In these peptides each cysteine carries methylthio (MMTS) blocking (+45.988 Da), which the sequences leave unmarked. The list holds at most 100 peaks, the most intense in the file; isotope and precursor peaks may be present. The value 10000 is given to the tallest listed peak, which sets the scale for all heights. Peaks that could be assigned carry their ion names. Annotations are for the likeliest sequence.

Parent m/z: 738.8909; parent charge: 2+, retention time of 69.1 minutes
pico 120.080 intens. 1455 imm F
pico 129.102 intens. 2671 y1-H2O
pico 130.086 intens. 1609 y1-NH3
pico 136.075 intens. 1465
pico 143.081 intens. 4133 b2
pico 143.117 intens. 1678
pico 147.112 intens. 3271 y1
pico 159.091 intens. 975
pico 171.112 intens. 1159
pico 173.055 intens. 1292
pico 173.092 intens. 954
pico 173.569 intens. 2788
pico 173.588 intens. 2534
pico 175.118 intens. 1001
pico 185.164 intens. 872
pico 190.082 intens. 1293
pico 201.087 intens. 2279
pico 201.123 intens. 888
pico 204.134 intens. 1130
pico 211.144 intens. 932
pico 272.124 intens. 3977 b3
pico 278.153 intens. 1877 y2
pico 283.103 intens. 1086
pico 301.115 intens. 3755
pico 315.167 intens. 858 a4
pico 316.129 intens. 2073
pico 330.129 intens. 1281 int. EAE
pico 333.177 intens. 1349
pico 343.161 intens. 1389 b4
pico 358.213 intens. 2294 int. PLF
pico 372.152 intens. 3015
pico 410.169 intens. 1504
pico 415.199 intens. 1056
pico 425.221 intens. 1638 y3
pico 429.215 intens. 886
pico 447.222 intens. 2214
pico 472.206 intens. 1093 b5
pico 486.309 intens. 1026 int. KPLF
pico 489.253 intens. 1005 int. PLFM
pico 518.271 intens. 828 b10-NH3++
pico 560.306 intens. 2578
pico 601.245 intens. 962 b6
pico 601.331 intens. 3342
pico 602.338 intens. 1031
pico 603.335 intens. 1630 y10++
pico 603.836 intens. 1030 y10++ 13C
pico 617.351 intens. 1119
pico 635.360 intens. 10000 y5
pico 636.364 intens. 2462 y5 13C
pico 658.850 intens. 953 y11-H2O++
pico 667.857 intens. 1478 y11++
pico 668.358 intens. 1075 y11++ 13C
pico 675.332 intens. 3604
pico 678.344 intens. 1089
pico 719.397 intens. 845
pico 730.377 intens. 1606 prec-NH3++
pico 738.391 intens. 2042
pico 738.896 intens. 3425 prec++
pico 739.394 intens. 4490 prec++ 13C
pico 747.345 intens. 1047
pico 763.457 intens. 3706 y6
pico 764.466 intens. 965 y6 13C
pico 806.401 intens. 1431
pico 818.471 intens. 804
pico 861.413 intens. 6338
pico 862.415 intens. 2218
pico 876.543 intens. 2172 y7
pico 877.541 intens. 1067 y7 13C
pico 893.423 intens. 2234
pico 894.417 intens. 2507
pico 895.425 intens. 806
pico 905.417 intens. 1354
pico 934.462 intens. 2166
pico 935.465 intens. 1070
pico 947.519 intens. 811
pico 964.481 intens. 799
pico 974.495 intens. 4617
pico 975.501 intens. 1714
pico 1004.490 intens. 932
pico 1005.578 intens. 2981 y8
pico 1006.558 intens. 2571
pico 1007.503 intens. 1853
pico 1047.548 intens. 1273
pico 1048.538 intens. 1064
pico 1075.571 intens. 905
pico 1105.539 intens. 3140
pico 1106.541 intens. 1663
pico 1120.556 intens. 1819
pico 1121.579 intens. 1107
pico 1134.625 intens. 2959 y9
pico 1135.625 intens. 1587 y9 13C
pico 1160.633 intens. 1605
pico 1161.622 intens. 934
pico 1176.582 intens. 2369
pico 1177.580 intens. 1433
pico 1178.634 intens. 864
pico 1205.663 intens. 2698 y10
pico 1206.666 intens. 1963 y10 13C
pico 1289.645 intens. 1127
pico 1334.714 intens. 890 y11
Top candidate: AAEAEELKPLFMK (confident)
Mods: none | Chemical formula: C67H109N15O20S | Precursor mass error: -1.5 ppm | Share of listed intensity explained: 43% | Taxon: Mus musculus | Neutral mass: 1475.767 Da

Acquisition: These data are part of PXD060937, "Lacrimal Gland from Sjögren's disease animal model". In terms of species, the sample is from Mus musculus. Conditions of this sample: material: lacrimal gland; strain: NOR/LtJ (NOD-derived); health: Sjögren's disease model (dry eye); time: 38 weeks of age; extract: urea lysate, S-Trap tryptic digest. Proteolysis: trypsin. Acquired on Orbitrap Fusion ETD with HCD.